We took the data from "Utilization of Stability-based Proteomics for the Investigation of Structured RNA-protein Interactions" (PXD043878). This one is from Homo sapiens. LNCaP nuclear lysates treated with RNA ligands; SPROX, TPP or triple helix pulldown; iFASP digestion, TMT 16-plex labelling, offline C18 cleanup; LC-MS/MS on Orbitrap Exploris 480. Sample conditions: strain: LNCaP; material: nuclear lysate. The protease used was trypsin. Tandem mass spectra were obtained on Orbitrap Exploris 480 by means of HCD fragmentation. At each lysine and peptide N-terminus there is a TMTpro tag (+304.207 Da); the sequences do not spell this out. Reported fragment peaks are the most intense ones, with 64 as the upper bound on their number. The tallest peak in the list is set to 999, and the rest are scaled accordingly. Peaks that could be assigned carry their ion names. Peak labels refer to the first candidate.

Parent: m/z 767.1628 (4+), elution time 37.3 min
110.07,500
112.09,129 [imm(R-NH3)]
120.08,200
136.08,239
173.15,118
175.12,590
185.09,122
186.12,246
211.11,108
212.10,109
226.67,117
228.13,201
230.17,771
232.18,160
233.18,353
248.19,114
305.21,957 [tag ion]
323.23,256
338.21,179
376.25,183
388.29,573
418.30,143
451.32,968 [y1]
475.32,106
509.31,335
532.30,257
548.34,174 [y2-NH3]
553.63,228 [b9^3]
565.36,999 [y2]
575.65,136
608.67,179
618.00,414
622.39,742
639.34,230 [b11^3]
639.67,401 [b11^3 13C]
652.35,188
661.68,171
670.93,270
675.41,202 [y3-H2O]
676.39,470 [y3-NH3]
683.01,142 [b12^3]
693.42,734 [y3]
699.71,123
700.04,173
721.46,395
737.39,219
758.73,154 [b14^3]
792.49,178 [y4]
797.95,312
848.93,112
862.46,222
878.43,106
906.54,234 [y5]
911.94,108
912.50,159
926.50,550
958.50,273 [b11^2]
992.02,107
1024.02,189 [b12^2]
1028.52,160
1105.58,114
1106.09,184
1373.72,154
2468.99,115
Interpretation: GRMSM(+15.99)KEVDEQMLNVQNK [45%]; GRM(+15.99)SMKEVDEQMLNVQNK [45%]
Neutral mass: 3064.622 Da